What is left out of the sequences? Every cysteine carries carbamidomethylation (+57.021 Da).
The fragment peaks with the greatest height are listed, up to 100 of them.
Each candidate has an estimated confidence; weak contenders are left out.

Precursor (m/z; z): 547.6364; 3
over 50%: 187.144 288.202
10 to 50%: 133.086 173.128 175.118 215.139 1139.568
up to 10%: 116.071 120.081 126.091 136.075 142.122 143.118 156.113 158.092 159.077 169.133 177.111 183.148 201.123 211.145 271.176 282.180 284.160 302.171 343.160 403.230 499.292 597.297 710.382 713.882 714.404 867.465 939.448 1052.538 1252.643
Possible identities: {"TLSLNDLPLRDDLR": "90%"}
Molecular formula: C70H121N21O24 | Theoretical neutral mass: 1639.8893 Da | Explained intensity: 75% | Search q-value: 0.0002 | Neutral mass: 1639.887 Da
Annotation: 158.092 [y1-NH3]; 173.128 [LS-CO internal]; 175.118 [y1]; 183.148 [LP-CO internal]; 187.144 [a2]; 201.123 [LS internal]; 211.145 [LP internal]; 215.139 [b2]; 271.176 [y2-NH3]; 284.160 [b3-H2O]; 288.202 [y2]; 302.171 [b3]; 343.160 [LND internal]; 403.230 [y3]; 499.292 [y8++]; 597.297 [PLRDD internal]; 710.382 [PLRDDL internal]; 713.882 [y12++]; 867.465 [y7-NH3]

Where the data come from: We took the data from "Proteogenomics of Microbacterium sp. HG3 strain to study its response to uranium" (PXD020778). The sample analysed here came from Microbacterium sp. Sample details: strain: HG3. The digestion used trypsin. Recorded on Q Exactive HF.